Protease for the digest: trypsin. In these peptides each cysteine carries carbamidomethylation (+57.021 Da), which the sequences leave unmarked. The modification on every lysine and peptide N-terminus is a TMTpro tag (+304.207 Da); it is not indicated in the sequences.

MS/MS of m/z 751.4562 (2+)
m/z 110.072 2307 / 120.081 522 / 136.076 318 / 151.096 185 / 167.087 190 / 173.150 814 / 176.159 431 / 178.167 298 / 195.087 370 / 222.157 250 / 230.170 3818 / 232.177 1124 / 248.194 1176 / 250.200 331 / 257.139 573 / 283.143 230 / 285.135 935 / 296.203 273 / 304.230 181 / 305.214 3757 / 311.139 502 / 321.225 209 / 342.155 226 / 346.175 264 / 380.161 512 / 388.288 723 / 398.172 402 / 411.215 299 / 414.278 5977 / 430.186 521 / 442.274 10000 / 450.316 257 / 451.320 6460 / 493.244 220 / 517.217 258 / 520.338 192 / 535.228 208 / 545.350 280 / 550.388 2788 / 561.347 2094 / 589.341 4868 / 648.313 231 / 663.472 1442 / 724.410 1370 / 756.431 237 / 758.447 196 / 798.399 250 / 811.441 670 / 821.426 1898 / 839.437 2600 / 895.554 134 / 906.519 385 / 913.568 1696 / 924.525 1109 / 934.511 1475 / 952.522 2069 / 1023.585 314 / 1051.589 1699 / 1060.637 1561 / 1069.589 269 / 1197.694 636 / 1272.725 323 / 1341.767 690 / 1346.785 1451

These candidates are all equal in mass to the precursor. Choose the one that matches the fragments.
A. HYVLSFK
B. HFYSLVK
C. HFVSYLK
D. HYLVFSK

B. Matched fragment ions of the b and y series: 4 for A, 10 for B, 6 for C and 4 for D.

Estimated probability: 99%
Assigned peaks: [(451.320, "y(1)"), (550.388, "y(2)"), (663.472, "y(3)"), (913.568, "y(5)"), (1060.637, "y(6)"), (442.274, "b(1)"), (589.341, "b(2)"), (839.437, "b(4)"), (952.522, "b(5)"), (1051.589, "b(6)"), (895.554, "y(5)-H2O"), (821.426, "b(4)-H2O"), (411.215, "b(4)-H2O++"), (934.511, "b(5)-H2O"), (414.278, "a(1)"), (561.347, "a(2)"), (724.410, "a(3)"), (811.441, "a(4)"), (924.525, "a(5)"), (283.143, "internal FY-CO"), (311.139, "internal FY"), (380.161, "internal FYS-H2O"), (398.172, "internal FYS"), (110.072, "imm H"), (120.081, "imm F"), (136.076, "imm Y"), (305.214, "tag ion")]